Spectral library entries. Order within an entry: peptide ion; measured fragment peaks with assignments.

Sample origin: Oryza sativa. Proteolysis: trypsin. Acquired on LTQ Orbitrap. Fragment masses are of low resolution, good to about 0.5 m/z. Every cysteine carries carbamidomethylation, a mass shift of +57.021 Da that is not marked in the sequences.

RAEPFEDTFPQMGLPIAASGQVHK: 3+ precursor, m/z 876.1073
357.43  3
414.34  3
464.69  3
504.32  12 "y10^2+"
504.95  6
527.30  6
568.29  5 "y5"
589.40  9 "y12^2+"
651.10  3
655.19  7
686.33  5
703.50  3
725.22  9 "b12^2+ or y20^3+"
726.12  11 "y7"
727.06  4 "y7 iso1"
730.52  4
736.38  4
737.44  6
739.99  3
744.92  5 "b13-H2O^2+"
745.56  9
754.06  39 "b13^2+"
767.42  16 "y15^2+"
768.19  10
772.42  3
796.92  9
797.57  12 "y8"
801.61  16 "b14-H2O^2+"
810.58  37 "b14^2+"
811.52  3
825.48  3
830.03  3
834.29  3
845.22  8 "b7"
858.21  4
859.26  3
910.53  5 "y9"
915.49  3 "b16^2+"
946.56  6 "b8"
951.02  4 "b17^2+"
986.63  4 "b18^2+"
989.66  5
990.68  4
1007.51  100 "y10"
1008.54  32 "y10 iso1"
1009.57  6
1072.63  8
1075.40  3 "b9-H2O"
1093.51  54 "b9"
1094.57  17 "b9 iso1"
1135.45  4 "y21^2+"
1136.16  3
1161.41  3
1177.61  16 "y12"
1178.61  5 "y12 iso1"
1240.33  8 "b23^2+"
1241.17  17
1318.62  6 "b11"
1375.76  3
1449.68  3 "b12"
1506.64  4 "b13"
1507.60  3 "b13 iso1"
1619.70  23 "b14"
1620.74  10 "b14 iso1"
Confidence in the match: near certain

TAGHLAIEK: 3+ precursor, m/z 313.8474
101.05  2
129.09  1
130.16  2 "y1-NH3"
145.04  14 "a2"
147.20  2
155.05  1
172.97  14 "b2"
195.17  2
262.21  1
267.11  4 "b6-H2O^2+"
275.99  3
278.24  8 "y5-H2O^2+"
284.40  1
287.36  6 "y5^2+"
296.22  1
301.41  7
302.29  1
304.97  1
355.89  5 "y6^2+"
367.00  10 "b4"
375.42  1
383.21  1
384.23  100 "y7^2+"
384.86  32
388.25  2
389.23  4 "y3"
397.19  1
410.77  2
419.70  72 "y8^2+"
420.35  22
432.69  1
440.18  1
460.33  2 "y4"
573.32  2 "y5"
664.38  1
692.30  1
Confidence in the match: near certain

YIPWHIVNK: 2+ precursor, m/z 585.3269
249.18  10 "a2"
277.05  6 "b2"
284.08  2
403.89  1
438.29  3
438.93  2
447.40  100 "y7^2+"
473.27  1
503.93  1
610.40  3 "y5"
796.48  2
893.46  44 "y7"
894.47  11 "y7 iso1"
909.39  1 "b7"
Confidence in the match: near certain